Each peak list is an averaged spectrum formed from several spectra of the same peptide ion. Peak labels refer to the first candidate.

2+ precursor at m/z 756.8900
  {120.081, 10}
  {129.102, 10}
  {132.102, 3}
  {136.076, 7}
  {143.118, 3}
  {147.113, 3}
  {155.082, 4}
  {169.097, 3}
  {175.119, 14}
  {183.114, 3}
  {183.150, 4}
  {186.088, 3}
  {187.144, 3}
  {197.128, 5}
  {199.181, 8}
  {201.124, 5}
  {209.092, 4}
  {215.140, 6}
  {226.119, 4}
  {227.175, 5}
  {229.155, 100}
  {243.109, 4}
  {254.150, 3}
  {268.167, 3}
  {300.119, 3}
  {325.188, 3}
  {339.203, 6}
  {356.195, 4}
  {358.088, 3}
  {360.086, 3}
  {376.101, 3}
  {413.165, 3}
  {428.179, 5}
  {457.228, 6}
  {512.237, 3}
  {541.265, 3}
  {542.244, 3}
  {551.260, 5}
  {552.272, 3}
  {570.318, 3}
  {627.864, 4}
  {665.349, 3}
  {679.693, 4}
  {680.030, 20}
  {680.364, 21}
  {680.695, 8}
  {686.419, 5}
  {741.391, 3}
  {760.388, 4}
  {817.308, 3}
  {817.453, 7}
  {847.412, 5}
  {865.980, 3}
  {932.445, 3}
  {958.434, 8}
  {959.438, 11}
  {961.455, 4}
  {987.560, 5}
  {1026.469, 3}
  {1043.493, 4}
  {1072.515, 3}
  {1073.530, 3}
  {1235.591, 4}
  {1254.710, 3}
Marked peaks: 132.10 y(1) +L, 229.16 y(2) +P, 227.18 b(2) +IL, 457.23 b(4) +DD, 570.32 b(5) +L, 1043.49 b(9), 339.20 y(3)-H2O, 1026.47 b(9)-NH3, 199.18 a(2), 356.20 int NQL
Putative IDs:
* ILDDLC(cam)ANQLQPL, probability 99%
PTMs: carbamidomethylation on C6
Monoisotopic mass: 1511.7654 Da
Backbone bonds with an ion: 6 of 12

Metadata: Source organism: Escherichia coli. Fragmented using HCD.